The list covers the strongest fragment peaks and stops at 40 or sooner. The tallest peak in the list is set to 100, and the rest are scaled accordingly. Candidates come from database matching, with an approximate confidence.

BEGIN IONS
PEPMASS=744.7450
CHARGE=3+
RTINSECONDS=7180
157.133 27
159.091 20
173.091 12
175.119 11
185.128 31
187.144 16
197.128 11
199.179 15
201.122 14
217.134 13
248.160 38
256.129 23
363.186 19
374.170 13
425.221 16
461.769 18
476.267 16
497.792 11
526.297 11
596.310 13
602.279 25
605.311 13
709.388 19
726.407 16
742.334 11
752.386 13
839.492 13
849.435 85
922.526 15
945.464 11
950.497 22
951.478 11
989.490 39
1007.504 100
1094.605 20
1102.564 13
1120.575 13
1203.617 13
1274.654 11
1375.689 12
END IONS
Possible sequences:
  LAGGNLSLLTATLGTPFEIDTK | 0.99
PTMs: none | Chemical formula: C100H166N24O33 | Theoretical neutral mass: 2231.2049 Da | Precursor mass error: +3.7 ppm | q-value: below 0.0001 | Source protein: L,D-carboxypeptidase (BATR1942_04170, A0ABM5LV58) | Position in protein: 180-201 | Taxon: Bacillus atrophaeus | Observed mass: 2231.213 Da | Order taken from the database: L1-A2, G3-L6, S7-L8, T10-T12, T21-K22
Labelled peaks:
a_2: 157.133
y_3-H2O 2+: 173.091
b_2: 185.128
internal LS: 201.122
y_2: 248.160
internal GTP: 256.129
y_3: 363.186
internal PFE: 374.170
y_7 2+: 425.221
y_4: 476.267
b_6: 526.297
b_7-NH3: 596.310
internal PFEID: 602.279
y_5: 605.311
b_8-NH3: 709.388
b_8: 726.407
y_6: 752.386
b_9: 839.492
y_7: 849.435
b_10-H2O: 922.526
y_8: 950.497
y_9-H2O: 989.490
y_9: 1007.504
b_12-H2O: 1094.605
y_10-H2O: 1102.564
y_10: 1120.575
y_11-H2O: 1203.617
y_12-H2O: 1274.654
y_13-H2O: 1375.689

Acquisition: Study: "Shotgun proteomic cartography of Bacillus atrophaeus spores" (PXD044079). Material from Bacillus atrophaeus ATCC 9372 was analysed. Sample details: strain: ATCC 9372; material: spores; extract: SDS-PAGE single band, trypsin digest. The proteins underwent trypsin digestion. These spectra were measured on Q Exactive HF.